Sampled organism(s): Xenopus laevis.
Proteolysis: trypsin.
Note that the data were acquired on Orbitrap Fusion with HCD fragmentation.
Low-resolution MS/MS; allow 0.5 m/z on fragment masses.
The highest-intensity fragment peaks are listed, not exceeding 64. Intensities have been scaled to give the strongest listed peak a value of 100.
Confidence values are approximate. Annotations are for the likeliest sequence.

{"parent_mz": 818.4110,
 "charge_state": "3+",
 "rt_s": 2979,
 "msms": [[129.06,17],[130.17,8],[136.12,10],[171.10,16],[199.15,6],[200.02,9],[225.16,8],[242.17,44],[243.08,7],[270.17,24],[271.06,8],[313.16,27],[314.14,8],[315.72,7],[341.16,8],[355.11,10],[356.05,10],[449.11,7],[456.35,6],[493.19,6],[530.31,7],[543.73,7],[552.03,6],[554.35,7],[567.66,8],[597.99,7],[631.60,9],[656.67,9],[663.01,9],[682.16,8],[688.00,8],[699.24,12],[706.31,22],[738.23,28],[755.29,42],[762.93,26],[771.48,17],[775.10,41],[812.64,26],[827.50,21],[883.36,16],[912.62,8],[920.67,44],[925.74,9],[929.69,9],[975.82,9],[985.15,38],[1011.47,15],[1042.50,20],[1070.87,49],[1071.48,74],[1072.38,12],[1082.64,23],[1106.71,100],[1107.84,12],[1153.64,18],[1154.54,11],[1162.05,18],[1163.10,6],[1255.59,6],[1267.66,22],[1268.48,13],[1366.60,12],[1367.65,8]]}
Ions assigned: y19 2+ = 1106.71, y18 2+ = 1071.48, y15 2+ = 920.67, b2 = 242.17, y16 2+ = 985.15, y19 3+ = 738.23, b3 = 313.16, y13 2+ = 762.93, precursor-H2O 3+ = 812.64, y12 2+ = 706.31, y14 2+ = 827.50, b9 = 1042.50, y11 2+ = 663.01, b2-NH3 = 225.16, y14 3+ = 552.03
Best candidate: [Acetyl]-AQAGDEWELSKENVQPLRQGR
Estimated probability: 90%
Mods: acetylation on the N-terminus
Monoisotopic mass: 2452.2095 Da
Mass error: +0.7 ppm
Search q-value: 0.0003
Observed mass: 2452.211 Da
Residues the ladder does not order: A1-Q2, G4-D5, K11-R21